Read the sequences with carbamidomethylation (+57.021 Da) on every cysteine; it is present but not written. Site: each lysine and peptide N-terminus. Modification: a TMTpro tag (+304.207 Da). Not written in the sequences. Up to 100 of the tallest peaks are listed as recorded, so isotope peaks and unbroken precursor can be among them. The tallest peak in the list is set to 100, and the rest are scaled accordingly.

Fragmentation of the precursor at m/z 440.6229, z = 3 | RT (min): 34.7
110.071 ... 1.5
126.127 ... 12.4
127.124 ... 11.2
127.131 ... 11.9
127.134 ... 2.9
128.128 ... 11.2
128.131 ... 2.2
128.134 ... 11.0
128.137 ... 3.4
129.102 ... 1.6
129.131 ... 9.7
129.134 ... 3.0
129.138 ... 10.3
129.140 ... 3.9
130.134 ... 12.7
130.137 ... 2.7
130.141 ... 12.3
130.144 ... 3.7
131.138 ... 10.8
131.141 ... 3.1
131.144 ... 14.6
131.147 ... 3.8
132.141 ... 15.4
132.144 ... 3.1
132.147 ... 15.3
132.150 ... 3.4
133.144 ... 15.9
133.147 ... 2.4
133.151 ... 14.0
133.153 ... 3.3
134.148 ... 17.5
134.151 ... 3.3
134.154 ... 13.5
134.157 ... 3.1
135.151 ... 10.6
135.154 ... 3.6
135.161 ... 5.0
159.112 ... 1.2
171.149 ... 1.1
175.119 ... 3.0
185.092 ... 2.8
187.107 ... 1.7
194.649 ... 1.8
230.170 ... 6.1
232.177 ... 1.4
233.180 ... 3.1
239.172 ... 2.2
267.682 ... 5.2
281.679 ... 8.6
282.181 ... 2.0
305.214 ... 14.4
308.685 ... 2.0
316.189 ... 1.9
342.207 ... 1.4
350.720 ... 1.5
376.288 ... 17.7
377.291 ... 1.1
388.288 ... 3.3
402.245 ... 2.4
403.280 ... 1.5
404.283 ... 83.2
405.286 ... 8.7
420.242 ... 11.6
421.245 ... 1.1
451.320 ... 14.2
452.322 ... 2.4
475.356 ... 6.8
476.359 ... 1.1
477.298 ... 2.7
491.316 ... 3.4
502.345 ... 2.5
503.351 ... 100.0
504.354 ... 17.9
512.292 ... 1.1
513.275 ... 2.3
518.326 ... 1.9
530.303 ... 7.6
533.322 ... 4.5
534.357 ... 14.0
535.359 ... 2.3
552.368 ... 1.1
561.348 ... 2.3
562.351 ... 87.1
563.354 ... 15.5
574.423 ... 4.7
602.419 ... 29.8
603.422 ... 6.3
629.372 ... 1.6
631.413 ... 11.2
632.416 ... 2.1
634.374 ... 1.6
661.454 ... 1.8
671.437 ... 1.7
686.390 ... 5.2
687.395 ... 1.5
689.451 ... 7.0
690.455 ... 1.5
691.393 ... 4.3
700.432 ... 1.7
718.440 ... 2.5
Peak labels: 451.32 (y1), 534.36 (y2), 267.68 (y2++), 631.41 (y3), 718.44 (y4), 404.28 (b1), 503.35 (b2), 602.42 (b3), 689.45 (b4), 700.43 (y4-H2O), 350.72 (y4-H2O++), 671.44 (b4-H2O), 376.29 (a1), 475.36 (a2), 574.42 (a3), 661.45 (a4), 159.11 (internal-VS-CO), 185.09 (internal-SP), 187.11 (internal-VS), 305.21 (cleaved tag), 126.13 (reporter), 127.12 (reporter), 127.13 (reporter), 127.13 (reporter), 128.13 (reporter), 128.13 (reporter), 128.13 (reporter), 128.14 (reporter), 129.13 (reporter), 129.13 (reporter), 129.14 (reporter), 129.14 (reporter), 130.13 (reporter), 130.14 (reporter), 130.14 (reporter), 130.14 (reporter), 131.14 (reporter), 131.14 (reporter), 131.14 (reporter), 131.15 (reporter), 132.14 (reporter), 132.14 (reporter), 132.15 (reporter), 132.15 (reporter), 133.14 (reporter), 133.15 (reporter), 133.15 (reporter), 133.15 (reporter), 134.15 (reporter), 134.15 (reporter), 134.15 (reporter), 134.16 (reporter), 135.15 (reporter), 135.15 (reporter), 135.16 (reporter), 377.29 (a1 isotope), 405.29 (b1 isotope), 452.32 (y1 isotope), 476.36 (a2 isotope), 504.35 (b2 isotope), 535.36 (y2 isotope), 603.42 (b3 isotope), 632.42 (y3 isotope), 690.46 (b4 isotope)
Suggested sequence: VVVSPT[Dehydrated]K
Confidence in the match: 90%
Chemical formula: C49[13C]14H108N10[15N]4O15
Precursor error: -0.1 ppm
Matched intensity: 76%
Bond coverage: 6 of 6
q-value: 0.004
Source protein: Nucleolin (NCL, P19338)
Residues: 64-70
Observed mass: 1318.847 Da
Order not shown by the fragments: none

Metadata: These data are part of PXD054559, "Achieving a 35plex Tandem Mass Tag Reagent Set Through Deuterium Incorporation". The sample material stems from Homo sapiens. Conditions of this sample: material: cells. Proteolysis was carried out with trypsin. For these spectra the fragmentation method was HCD.